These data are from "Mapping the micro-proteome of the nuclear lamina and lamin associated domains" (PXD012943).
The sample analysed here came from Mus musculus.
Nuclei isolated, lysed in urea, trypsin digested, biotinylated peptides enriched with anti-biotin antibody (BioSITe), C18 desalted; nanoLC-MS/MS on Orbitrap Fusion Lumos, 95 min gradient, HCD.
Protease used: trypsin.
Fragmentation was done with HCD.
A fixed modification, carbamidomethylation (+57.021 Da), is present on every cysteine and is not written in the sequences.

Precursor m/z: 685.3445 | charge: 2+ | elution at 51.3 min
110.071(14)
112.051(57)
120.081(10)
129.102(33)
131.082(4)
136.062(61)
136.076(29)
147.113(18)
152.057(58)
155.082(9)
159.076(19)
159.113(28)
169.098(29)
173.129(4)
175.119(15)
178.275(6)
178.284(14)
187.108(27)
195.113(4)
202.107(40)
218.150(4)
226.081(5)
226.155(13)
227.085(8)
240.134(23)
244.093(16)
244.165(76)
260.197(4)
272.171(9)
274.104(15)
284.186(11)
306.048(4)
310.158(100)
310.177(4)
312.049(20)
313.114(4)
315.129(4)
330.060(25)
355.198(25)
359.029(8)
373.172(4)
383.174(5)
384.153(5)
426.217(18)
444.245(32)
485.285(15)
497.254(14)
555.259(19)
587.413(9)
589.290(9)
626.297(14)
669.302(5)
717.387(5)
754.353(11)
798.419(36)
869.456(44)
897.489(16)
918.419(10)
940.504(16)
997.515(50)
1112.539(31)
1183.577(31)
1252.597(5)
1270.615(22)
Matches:
* VSADGAAK(bio)AEPK: very likely
Formula: C58H96N16O20S | Monoisotopic mass: 1368.6707 Da | Share of listed intensity explained: 51% | Backbone bonds with an ion: 9 of 11 | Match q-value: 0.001 | Protein: Non-histone chromosomal protein HMG-14 (Hmgn1, P18608) | Organism: Mus musculus | Order not fixed by the main ion series: G5-A6, A9-E10
What each peak is: 129.102: y1-H2O, 131.082: int(SA-CO), 147.113: y1, 159.076: int(SA), 159.113: a2, 169.098: b2-H2O, 187.108: b2, 226.155: y2-H2O, 240.134: b3-H2O, 244.093: int(ADG), 244.165: y2, 274.104: int(SAD), 315.129: int(ADGA), 355.198: y3-H2O, 373.172: b4, 426.217: int(AK(bio)), 444.245: y4, 497.254: int(AAK(bio)), 555.259: int(K(bio)AE), 626.297: int(AK(bio)AE), 798.419: y5, 869.456: y6, 997.515: y8, 1112.539: y9, 1183.577: y10, 1252.597: y11-H2O, 1270.615: y11